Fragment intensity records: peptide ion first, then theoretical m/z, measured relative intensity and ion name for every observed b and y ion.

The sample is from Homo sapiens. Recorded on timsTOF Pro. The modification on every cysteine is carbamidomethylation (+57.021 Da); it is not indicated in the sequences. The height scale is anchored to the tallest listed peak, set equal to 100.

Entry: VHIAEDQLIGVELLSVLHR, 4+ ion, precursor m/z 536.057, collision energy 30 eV
- 350.219 ... 100 = b3
- 421.256 ... 61 = b4
- 425.262 ... 49 = y3
- 550.298 ... 50 = b5
- 561.835 ... 66 = y10++
- 611.362 ... 49 = y5
- 665.325 ... 37 = b6
- 724.446 ... 38 = y6
- 793.384 ... 75 = b7
- 906.468 ... 20 = b8
- 966.573 ... 40 = y8

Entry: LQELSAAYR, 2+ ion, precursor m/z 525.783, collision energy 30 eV
- 242.150 ... 42 = b2
- 338.182 ... 17 = y2
- 371.193 ... 25 = b3
- 409.219 ... 12 = y3
- 480.257 ... 74 = y4
- 567.289 ... 100 = y5
- 571.309 ... 11 = b5
- 680.373 ... 47 = y6
- 713.383 ... 19 = b7
- 809.415 ... 72 = y7
- 937.474 ... 22 = y8

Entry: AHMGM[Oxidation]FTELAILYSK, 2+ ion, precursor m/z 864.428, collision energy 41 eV
- 340.144 ... 73 = b3
- 397.165 ... 67 = b4
- 397.208 ... 34 = y3
- 510.292 ... 100 = y4
- 623.376 ... 68 = y5
- 691.269 ... 68 = b6
- 694.413 ... 36 = y6
- 792.317 ... 38 = b7
- 807.497 ... 50 = y7
- 921.359 ... 51 = b8
- 936.540 ... 42 = y8
- 1034.443 ... 40 = b9
- 1037.588 ... 51 = y9
- 1105.480 ... 50 = b10
- 1218.565 ... 62 = b11
- 1331.649 ... 47 = b12
- 1331.692 ... 51 = y11
- 1388.713 ... 6 = y12

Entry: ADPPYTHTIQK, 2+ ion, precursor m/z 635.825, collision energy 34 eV
- 381.177 ... 100 = b4
- 489.303 ... 19 = y4
- 544.240 ... 72 = b5
- 626.362 ... 77 = y5
- 727.410 ... 63 = y6
- 890.473 ... 65 = y7
- 987.526 ... 11 = y8
- 1084.579 ... 70 = y9

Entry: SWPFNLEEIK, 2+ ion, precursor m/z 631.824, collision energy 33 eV
- 260.197 ... 85 = y2
- 518.282 ... 79 = y4
- 631.366 ... 62 = y5
- 745.409 ... 100 = y6
- 892.477 ... 54 = y7
- 989.530 ... 76 = y8

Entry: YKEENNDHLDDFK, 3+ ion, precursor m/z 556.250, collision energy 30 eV
- 294.181 ... 67 = y2
- 409.208 ... 50 = y3
- 445.206 ... 69 = y7++
- 502.228 ... 100 = y8++
- 524.235 ... 52 = y4
- 559.249 ... 74 = y9++
- 629.770 ... 28 = b10++
- 664.294 ... 69 = b5
- 687.284 ... 76 = b11++
- 688.292 ... 79 = y11++
- 752.339 ... 65 = y12++
- 774.378 ... 6 = y6
- 893.364 ... 57 = b7
- 1117.491 ... 53 = y9
- 1258.533 ... 32 = b10

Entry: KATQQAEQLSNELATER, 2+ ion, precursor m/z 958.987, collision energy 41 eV
- 476.246 ... 71 = y4
- 557.304 ... 66 = b5
- 589.330 ... 44 = y5
- 628.341 ... 54 = b6
- 718.373 ... 45 = y6
- 757.384 ... 28 = b7
- 832.416 ... 54 = y7
- 885.442 ... 59 = b8
- 919.448 ... 61 = y8
- 998.527 ... 44 = b9
- 1032.532 ... 99 = y9
- 1085.559 ... 69 = b10
- 1160.591 ... 100 = y10
- 1289.633 ... 49 = y11
- 1360.670 ... 62 = y12

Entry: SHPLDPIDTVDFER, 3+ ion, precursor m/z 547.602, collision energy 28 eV
- 322.151 ... 45 = b3
- 435.235 ... 50 = b4
- 451.230 ... 53 = y3
- 488.740 ... 14 = b9++
- 550.262 ... 100 = b5
- 566.257 ... 80 = y4
- 647.315 ... 65 = b6
- 665.325 ... 67 = y5
- 760.399 ... 26 = b7
- 766.373 ... 55 = y6
- 881.400 ... 46 = y7
- 994.484 ... 31 = y8
- 1091.537 ... 21 = y9
- 1206.564 ... 18 = y10

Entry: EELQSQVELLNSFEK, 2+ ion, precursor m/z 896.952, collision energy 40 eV
- 259.092 ... 60 = b2
- 423.224 ... 64 = y3
- 500.235 ... 79 = b4
- 587.267 ... 84 = b5
- 624.299 ... 58 = y5
- 737.383 ... 100 = y6
- 814.394 ... 69 = b7
- 850.467 ... 52 = y7
- 943.437 ... 8 = b8
- 979.509 ... 72 = y8
- 1056.521 ... 53 = b9
- 1078.578 ... 32 = y9
- 1206.636 ... 75 = y10
- 1293.668 ... 53 = y11

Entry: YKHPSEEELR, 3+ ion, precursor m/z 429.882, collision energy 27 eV
- 288.203 ... 53 = y2
- 417.246 ... 34 = y3
- 430.211 ... 62 = y7++
- 526.277 ... 24 = b4
- 546.288 ... 41 = y4
- 675.331 ... 12 = y5
- 762.363 ... 100 = y6
- 859.416 ... 28 = y7

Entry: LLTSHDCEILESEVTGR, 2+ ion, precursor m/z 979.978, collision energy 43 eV
- 432.257 ... 77 = y4
- 648.331 ... 57 = y6
- 667.341 ... 100 = b6
- 777.374 ... 75 = y7
- 890.458 ... 93 = y8
- 956.414 ... 86 = b8
- 1003.542 ... 91 = y9
- 1069.498 ... 20 = b9
- 1407.642 ... 70 = y12

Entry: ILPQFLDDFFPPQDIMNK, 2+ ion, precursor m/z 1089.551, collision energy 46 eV
- 505.280 ... 91 = y4
- 620.307 ... 73 = y5
- 942.471 ... 42 = y8
- 942.493 ... 55 = b8
- 1089.540 ... 100 = y9
- 1089.562 ... 95 = b9
- 1236.630 ... 57 = b10